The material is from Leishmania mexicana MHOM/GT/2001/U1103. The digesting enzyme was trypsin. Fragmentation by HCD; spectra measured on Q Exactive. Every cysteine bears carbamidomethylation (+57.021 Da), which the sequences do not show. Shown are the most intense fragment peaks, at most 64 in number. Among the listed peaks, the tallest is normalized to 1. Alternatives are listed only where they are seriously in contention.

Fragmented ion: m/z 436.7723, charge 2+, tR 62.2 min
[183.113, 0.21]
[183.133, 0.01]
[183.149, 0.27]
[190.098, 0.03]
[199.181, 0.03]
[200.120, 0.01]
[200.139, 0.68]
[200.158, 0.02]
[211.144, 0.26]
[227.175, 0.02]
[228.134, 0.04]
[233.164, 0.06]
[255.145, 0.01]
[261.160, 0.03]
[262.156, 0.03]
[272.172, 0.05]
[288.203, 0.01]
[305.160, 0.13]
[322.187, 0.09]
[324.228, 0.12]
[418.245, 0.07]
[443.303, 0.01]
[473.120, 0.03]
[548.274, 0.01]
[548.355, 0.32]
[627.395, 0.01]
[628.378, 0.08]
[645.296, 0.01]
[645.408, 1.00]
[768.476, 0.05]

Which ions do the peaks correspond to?
183.149 is int LP-CO, 199.181 is int LL-CO, 200.139 is a2, 211.144 is int LP, 227.175 is int LL, 228.134 is b2, 233.164 is int LF-CO, 261.160 is int LF, 305.160 is y2-NH3, 322.187 is y2, 324.228 is int LPL, 418.245 is y3-NH3, 548.355 is y4, 628.378 is y5-NH3, 645.408 is y5

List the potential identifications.
NLPLLFR, probability 0.90